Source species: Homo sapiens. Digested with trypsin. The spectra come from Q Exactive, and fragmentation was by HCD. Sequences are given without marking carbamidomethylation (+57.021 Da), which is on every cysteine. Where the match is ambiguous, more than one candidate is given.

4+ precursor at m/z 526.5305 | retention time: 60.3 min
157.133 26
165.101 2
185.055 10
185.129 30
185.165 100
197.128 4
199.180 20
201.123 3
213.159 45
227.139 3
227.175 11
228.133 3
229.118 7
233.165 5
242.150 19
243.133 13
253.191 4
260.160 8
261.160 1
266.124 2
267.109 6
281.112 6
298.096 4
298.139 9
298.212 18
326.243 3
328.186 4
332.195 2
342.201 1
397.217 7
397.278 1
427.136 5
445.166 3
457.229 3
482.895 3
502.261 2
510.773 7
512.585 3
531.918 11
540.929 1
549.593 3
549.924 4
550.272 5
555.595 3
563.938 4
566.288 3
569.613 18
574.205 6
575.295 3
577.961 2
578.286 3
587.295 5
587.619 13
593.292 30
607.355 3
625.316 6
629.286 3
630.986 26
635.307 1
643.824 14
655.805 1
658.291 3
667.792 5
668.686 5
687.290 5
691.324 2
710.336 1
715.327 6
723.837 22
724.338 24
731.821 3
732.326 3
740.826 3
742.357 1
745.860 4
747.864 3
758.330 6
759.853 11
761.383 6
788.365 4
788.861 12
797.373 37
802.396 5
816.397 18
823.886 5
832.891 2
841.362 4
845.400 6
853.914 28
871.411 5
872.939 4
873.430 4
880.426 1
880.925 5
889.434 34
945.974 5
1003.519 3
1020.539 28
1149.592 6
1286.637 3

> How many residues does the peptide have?
17 residues long.

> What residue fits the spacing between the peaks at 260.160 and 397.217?
They sit 137.057 apart, and that matches histidine (H) (residue mass 137.059).

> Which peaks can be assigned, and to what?
- 157.133: LA-CO internal
- 185.129: LA internal
- 185.165: a2
- 199.180: LL-CO internal
- 213.159: b2
- 227.175: LL internal
- 233.165: LF-CO internal
- 242.150: y2-H2O
- 243.133: y2-NH3
- 260.160: y2
- 261.160: LF internal
- 266.124: HQ internal
- 267.109: HE internal
- 298.096: CH internal
- 298.212: LLA internal
- 326.243: b3
- 332.195: ALF internal
- 397.217: y3
- 397.278: b4
- 427.136: CHE internal
- 445.166: FCH internal
- 482.895: y11³⁺
- 502.261: y8-NH3²⁺
- 510.773: y8²⁺
- 531.918: y12³⁺
- 566.288: y9-H2O²⁺
- 569.613: y13³⁺
- 574.205: FCHE internal
- 575.295: y9²⁺
- 593.292: y14³⁺
- 607.355: y5
- 630.986: y15³⁺
- 635.307: y10-NH3²⁺
- 643.824: y10²⁺
- 668.686: y16³⁺
- 715.327: y11-NH3²⁺
- 723.837: y11²⁺
- 724.338: y11²⁺+i
- 761.383: PCRPLH internal
- 788.365: y12-H2O²⁺
- 788.861: y12-NH3²⁺
- 797.373: y12²⁺
- 845.400: y13-NH3²⁺
- 853.914: y13²⁺
- 880.426: y14-H2O²⁺
- 880.925: y14-NH3²⁺
- 889.434: y14²⁺
- 945.974: y15²⁺
- 1003.519: y8-NH3
- 1020.539: y8
- 1286.637: y10

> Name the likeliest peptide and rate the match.
VLLALFCHEPCRPLHQL
Certainty: high